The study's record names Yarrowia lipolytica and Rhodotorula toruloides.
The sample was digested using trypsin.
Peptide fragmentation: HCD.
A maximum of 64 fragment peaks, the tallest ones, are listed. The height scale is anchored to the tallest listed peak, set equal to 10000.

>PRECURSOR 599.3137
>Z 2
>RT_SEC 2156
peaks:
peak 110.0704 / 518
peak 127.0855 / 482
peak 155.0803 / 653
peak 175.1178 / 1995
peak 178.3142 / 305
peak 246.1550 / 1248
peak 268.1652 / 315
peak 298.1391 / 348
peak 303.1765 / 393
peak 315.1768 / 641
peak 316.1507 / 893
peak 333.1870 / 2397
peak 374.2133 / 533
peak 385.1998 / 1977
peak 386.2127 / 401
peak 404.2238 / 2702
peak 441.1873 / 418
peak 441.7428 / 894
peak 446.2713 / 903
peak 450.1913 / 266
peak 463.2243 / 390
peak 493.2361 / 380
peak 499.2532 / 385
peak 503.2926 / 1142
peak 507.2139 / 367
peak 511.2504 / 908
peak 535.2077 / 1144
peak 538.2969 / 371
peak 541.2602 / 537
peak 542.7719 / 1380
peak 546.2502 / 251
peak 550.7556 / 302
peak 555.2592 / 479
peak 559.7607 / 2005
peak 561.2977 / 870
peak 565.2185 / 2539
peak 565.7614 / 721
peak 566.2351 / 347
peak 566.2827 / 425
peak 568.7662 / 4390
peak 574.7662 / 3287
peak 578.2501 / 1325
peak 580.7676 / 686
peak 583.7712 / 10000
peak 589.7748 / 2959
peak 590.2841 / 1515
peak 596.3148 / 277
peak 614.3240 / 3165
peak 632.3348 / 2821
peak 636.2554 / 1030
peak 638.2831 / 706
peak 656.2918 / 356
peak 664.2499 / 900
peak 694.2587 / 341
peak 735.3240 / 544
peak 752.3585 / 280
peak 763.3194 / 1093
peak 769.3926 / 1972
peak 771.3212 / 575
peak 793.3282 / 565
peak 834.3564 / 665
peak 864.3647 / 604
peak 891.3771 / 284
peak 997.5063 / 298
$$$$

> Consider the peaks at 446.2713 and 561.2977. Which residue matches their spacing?
A residue mass of 115.0269, that of aspartate (D), matches the observed gap of 115.0264.

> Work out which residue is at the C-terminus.
Arginine [R].

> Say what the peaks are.
y6-H2O = 614.3240, y6 = 632.3348, y1 = 175.1178, y7^2 = 385.1998, y7 = 769.3926, y10^2 = 542.7719, y4 = 446.2713, y8^2 = 441.7428, b3 = 316.1507, y5 = 561.2977, imm. H = 110.0704, y9^2 = 499.2532, b3-H2O = 298.1391, y9 = 997.5063, b7 = 752.3585

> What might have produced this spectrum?
LSDLHADALSR [secure]

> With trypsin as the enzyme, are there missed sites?
No site was missed.